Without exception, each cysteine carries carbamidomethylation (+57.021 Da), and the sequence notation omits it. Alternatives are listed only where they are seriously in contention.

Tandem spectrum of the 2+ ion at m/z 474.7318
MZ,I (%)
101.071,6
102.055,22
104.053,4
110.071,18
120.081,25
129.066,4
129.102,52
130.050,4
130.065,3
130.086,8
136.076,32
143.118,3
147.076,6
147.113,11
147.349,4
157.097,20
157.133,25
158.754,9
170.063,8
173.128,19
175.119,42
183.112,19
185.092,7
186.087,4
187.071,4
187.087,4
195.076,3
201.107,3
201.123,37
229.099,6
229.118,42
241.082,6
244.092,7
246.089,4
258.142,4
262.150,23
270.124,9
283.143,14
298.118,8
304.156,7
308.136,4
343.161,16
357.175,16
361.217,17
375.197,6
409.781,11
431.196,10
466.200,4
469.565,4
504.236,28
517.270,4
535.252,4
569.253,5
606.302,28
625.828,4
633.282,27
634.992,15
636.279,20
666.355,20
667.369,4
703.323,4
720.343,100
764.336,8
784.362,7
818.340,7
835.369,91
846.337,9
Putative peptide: LDNMNVSR
Reliability: 99%
Also possible: none close
Modified residues: none; Elemental formula: C37H65N13O14S; Monoisotopic mass: 947.4495 Da; Precursor mass error: -0.4 ppm; Explained intensity: 41%; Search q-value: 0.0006; From protein: E3 ubiquitin-protein ligase HUWE1 (HUWE1, Q7Z6Z7); Residues: 3395-3402; Species: Homo sapiens; Order not fixed by the main ion series: M4-N5
Labelled peaks: {"175.119": "y1", "262.150": "y2", "361.217": "y3", "606.302": "y5", "720.343": "y6", "835.369": "y7", "229.118": "b2", "343.161": "b3", "703.323": "y6-NH3", "818.340": "y7-NH3", "201.123": "a2", "246.089": "NM internal", "104.053": "immonium M"}

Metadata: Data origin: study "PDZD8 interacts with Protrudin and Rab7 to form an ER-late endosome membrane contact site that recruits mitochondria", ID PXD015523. The biological source of the sample is Homo sapiens. Sample conditions: strain: HCT116; material: cells; treatment: DSP crosslinking; extract: immunoprecipitation, on-bead tryptic digest. The protease used was trypsin. The mass spectrometer used for acquisition was Q Exactive Plus. Peaks come from MaxQuant's processed lists, in which most multiply charged fragments are given as 1+.